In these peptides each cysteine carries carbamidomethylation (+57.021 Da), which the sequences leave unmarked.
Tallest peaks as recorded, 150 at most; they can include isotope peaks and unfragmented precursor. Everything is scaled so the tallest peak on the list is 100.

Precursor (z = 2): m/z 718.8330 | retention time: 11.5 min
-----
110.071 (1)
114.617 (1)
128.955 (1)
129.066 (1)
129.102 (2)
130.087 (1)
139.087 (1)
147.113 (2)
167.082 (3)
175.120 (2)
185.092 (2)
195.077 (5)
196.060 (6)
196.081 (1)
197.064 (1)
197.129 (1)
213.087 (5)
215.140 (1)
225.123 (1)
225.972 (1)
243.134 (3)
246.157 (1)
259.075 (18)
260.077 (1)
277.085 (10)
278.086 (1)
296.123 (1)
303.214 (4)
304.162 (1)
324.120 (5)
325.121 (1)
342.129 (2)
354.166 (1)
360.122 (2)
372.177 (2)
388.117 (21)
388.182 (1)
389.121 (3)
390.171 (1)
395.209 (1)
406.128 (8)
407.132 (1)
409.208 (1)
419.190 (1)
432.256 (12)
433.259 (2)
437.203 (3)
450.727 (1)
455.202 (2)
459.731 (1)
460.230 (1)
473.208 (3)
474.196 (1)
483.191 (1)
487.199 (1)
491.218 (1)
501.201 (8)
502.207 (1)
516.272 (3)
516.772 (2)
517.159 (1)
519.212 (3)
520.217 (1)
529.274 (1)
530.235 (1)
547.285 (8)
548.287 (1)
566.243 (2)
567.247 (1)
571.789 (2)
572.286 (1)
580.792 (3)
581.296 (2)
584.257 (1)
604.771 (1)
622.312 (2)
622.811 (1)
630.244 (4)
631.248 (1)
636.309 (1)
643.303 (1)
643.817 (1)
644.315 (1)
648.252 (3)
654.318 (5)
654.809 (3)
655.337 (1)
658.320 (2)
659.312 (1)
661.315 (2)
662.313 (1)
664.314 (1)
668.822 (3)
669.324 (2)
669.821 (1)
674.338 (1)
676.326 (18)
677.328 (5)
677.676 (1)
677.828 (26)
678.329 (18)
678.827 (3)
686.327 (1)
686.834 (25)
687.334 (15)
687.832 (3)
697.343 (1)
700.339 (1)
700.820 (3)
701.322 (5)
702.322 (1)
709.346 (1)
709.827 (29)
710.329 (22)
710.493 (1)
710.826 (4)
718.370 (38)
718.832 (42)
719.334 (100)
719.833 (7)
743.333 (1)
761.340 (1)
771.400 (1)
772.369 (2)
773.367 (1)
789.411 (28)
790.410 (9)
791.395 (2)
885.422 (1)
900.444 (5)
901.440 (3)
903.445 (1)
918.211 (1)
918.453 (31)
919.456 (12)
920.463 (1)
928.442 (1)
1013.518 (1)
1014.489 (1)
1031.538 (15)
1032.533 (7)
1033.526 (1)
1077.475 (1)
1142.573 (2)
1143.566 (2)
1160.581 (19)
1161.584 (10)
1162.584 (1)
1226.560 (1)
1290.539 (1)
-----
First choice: EM(ox)ELELEDERK
Reliability: very strong, 99%
Mods: oxidation on M2
Explained intensity: 62%
Bonds covered: 10 of 10
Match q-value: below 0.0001
Observed mass: 1435.651 Da
Ions assigned: y1-18 129.102, y1-17 130.087, y1 147.113, b2-64 213.087, internal EL-28 215.140, internal EL-18 225.123, internal EL 243.134, b2-18 259.075, b2-18+i 260.077, b2 277.085, b2+i 278.086, y2 303.214, b3-64 342.129, internal ELE-18 354.166, internal ELE 372.177, b3-18 388.117, b3-18+i 389.121, internal M(ox)EL 390.171, y6^2 395.209, b3 406.128, b3+i 407.132, y3 432.256, y3+i 433.259, y7-18^2 450.727, y7^2 459.731, y7^2+i 460.230, a4 491.218, b4-18 501.201, b4-18+i 502.207, y8^2 516.272, y8^2+i 516.772, b4 519.212, b4+i 520.217, y4-18 529.274, y4 547.285, y4+i 548.287, y9-18^2 571.789, y9-18^2+i 572.286, y9^2 580.792, y9^2+i 581.296, b5-64 584.257, y10-64^2 622.312, y10-64^2+i 622.811, b5-18 630.244, b5-18+i 631.248, b5 648.252, y10^2 654.318, y5-18 658.320, y5 676.326, y5+i 677.328, parent-64^2 686.834, parent-64^2+i 687.334, parent-64^2+2i 687.832, b6-64 697.343, parent-18^2 709.827, parent-18^2+i 710.329, parent-18^2+2i 710.826, parent^2 718.832, b6-18 743.333, b6 761.340, y6-18 771.400, y6 789.411, y6+i 790.410, y7-18 900.444, y7-18+i 901.440, y7 918.453, y7+i 919.456, y7+2i 920.463, y8-18 1013.518, y8 1031.538, y8+i 1032.533, y9-18 1142.573, y9 1160.581, y9+i 1161.584, y9+2i 1162.584, b10-64 1226.560

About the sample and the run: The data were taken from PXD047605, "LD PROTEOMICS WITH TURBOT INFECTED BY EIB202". Sample species: Scophthalmus maximus. Sample conditions: material: liver lipid droplets; time: 48 hours post-injection; treatment: PBS injection (control). The protein sample was treated with trypsin for digestion. Data were collected with HCD fragmentation on Q Exactive HF.